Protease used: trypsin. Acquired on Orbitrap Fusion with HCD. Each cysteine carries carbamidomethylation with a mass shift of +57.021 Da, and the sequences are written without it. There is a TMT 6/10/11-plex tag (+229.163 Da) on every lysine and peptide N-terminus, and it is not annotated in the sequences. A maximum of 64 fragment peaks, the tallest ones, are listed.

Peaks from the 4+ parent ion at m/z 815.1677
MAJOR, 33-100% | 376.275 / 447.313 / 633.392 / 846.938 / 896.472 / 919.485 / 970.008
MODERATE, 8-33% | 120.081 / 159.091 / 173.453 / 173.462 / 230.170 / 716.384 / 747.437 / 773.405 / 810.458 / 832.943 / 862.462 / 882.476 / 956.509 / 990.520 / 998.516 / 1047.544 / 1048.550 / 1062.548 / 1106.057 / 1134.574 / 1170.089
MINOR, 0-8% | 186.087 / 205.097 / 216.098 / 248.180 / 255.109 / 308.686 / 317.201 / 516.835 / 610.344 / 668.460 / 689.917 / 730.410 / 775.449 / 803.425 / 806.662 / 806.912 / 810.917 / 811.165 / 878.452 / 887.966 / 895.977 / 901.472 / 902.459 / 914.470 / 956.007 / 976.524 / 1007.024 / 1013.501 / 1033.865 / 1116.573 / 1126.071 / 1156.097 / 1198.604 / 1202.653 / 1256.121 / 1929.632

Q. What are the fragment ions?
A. 120.081 = Imm-F, 159.091 = Imm-W, 186.087 = internal GQ, 205.097 = internal FG, 216.098 = internal QS, 230.170 = cleaved tag, 308.686 = y3-NH3^2, 317.201 = b1, 376.275 = y1, 447.313 = y2, 610.344 = b9^2, 633.392 = y3, 716.384 = b11^2, 730.410 = y4-NH3, 747.437 = y4, 773.405 = b12^2, 803.425 = b6, 810.917 = prec-NH3^4, 811.165 = prec-NH3^4 13C, 846.938 = b13^2, 862.462 = y5, 887.966 = b14-NH3^2, 896.472 = b14^2, 902.459 = y6-NH3, 919.485 = y6, 970.008 = b15^2, 990.520 = y7, 998.516 = b16^2, 1047.544 = y8, 1048.550 = y8 13C, 1062.548 = b17^2, 1106.057 = b18^2, 1116.573 = y9-H2O, 1126.071 = b19-NH3^2, 1134.574 = y9, 1170.089 = b20^2, 1198.604 = b21^2, 1202.653 = b9-NH3, 1256.121 = b22^2

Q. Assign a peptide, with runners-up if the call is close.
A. SGPFGQIFRPDNFVFGQSGAGN[+0.9840]NWAK, 98%

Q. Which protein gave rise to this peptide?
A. Tubulin beta-4A chain (TUBB4A, P04350), residues 78 to 103; number of other genes with the same peptide: 4.

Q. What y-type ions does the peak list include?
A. y1, y2, y3, y4, y5, y6, y7, y8 and y9.

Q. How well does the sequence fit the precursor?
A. Against the calculated m/z of 815.1688, the error is -1.3 ppm.

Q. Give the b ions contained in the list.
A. b1, b6, b9, b11, b12, b13, b14, b15, b16, b17, b18, b20, b21 and b22.